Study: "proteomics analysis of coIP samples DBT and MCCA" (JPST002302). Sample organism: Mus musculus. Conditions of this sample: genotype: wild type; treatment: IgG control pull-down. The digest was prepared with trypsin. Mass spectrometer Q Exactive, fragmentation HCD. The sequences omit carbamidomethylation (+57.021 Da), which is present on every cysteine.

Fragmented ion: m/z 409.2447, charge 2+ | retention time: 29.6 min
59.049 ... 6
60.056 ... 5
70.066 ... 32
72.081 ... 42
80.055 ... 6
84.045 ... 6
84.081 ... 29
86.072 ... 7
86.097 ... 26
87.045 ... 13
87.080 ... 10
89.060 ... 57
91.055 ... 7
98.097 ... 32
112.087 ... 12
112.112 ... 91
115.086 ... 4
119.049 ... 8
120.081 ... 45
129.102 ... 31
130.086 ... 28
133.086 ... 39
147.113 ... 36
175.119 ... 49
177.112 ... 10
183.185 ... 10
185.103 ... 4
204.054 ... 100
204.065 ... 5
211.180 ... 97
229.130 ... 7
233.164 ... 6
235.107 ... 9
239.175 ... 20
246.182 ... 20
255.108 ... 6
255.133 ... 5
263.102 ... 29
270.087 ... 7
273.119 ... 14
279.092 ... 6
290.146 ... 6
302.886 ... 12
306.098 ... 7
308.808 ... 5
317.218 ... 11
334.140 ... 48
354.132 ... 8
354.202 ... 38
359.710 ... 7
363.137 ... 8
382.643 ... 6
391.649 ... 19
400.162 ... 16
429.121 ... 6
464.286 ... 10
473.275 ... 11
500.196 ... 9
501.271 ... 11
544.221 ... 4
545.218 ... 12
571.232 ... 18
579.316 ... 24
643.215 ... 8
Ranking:
  (+26.02)-VIDFAVK, highly likely
Calculated monoisotopic mass: 816.4745 Da
Error: +0.4 ppm
Intensity explained: 44%
Backbone bonds with an ion: 5 of 6
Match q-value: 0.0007
Observed mass: 816.475 Da
Order not fixed by the main ion series: V1-I2
Peak labels:
147.113 → y(1) +K
246.182 → y(2) +V
317.218 → y(3) +A
464.286 → y(4) +F
579.316 → y(5) +D
239.175 → b(2) +(+26.02)-VI
354.202 → b(3) +D
501.271 → b(4) +F
129.102 → y(1)-H2O
130.086 → y(1)-NH3
98.097 → a(1)
211.180 → a(2)
473.275 → a(4)
334.140 → internal-DFA
72.081 → V immonium
84.081 → K-NH3 immonium
86.097 → L/I immonium
120.081 → F immonium